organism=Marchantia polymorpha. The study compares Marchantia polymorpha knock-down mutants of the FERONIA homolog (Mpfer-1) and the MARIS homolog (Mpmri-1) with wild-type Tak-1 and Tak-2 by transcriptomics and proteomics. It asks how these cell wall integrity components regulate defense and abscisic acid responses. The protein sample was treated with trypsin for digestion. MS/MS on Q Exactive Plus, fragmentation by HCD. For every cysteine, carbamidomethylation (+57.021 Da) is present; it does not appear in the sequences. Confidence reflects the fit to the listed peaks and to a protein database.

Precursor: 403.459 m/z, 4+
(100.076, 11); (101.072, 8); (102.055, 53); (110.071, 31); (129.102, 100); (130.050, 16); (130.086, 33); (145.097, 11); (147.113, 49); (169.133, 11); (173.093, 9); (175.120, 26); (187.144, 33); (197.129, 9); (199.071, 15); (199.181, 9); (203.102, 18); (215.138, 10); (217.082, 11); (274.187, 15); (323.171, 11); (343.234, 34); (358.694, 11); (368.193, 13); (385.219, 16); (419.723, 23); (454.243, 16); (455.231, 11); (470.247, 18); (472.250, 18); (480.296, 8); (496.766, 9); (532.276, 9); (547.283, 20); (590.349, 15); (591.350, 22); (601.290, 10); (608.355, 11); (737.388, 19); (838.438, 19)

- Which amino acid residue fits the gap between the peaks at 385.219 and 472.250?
  gap=87.031; residue=serine (S); residue mass=87.032

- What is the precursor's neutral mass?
  1609.807 Da, i.e. (m/z − 1.00728) × 4.

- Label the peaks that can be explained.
  147.113 (y1+), 343.234 (y3+), 480.296 (y4+), 608.355 (y5+), 737.388 (y6+), 838.438 (y7+), 419.723 (y7++), 470.247 (y8++), 385.219 (b4+), 472.250 (b5+), 601.290 (b6+), 129.102 (y1-H2O+), 130.086 (y1-NH3+), 496.766 (y9-H2O++), 368.193 (b4-NH3+), 454.243 (b5-H2O+), 455.231 (b5-NH3+), 145.097 (int AT-CO), 169.133 (int PV-CO), 173.093 (int AT), 197.129 (int PV), 199.071 (int SE-H2O), 203.102 (int TT), 217.082 (int SE), 101.072 (Q immonium), 102.055 (E immonium), 110.071 (H immonium)

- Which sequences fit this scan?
  KAGQSEATTEQHPVK
ID confidence: 99%

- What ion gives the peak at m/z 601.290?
  The peak at m/z 601.290 is assigned to b6+, which represents the first 6 residues (KAGQSE), charge 1+.

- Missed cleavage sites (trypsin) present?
  missed=1; after K1.

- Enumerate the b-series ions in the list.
  b4, b5 and b6.